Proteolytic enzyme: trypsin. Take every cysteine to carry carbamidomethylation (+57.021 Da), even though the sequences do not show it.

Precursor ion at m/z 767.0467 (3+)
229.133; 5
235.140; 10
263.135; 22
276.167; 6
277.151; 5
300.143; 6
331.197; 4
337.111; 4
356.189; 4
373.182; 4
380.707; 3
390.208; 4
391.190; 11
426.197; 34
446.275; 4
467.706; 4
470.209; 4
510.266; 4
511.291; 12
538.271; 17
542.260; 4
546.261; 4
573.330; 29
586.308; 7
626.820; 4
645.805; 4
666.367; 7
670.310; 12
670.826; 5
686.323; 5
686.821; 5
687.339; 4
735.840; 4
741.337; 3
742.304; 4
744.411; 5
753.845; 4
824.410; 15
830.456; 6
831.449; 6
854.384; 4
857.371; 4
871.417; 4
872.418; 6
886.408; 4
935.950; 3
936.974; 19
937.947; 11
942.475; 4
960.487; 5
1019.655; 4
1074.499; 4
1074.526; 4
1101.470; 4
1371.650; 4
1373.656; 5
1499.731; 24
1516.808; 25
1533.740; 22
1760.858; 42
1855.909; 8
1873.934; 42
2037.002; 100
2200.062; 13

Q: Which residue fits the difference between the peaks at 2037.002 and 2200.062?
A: Spacing 163.060 -> tyrosine (Y), residue mass 163.063.

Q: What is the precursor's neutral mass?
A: M = (m/z − 1.00728) × 3 = 2298.118 Da.

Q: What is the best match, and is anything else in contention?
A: VYYLNFKPEADEAWQNLAK (99%)

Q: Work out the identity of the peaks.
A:
- 2037.002: y17
- 1873.934: y16
- 1760.858: y15
- 426.197: b3
- 573.330: y5
- 1499.731: y13
- 263.135: b2
- 2200.062: y18
- 235.140: a2
- 1855.909: y16-H2O
- 276.167: internal-FK
- 830.456: y7
- 872.418: y15-NH3++
- 686.821: y12++ isotope
- 686.323: y12++
- 277.151: internal-YL
- 670.826: b11++
- 390.208: internal-NFK
- 356.189: internal-QNL
- 1371.650: y12
- 1074.526: y9
- 942.475: y8-NH3

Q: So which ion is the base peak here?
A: For m/z 2037.002, the assignment is y17: the last 17 residues (YLNFKPEADEAWQNLAK), charge 1+.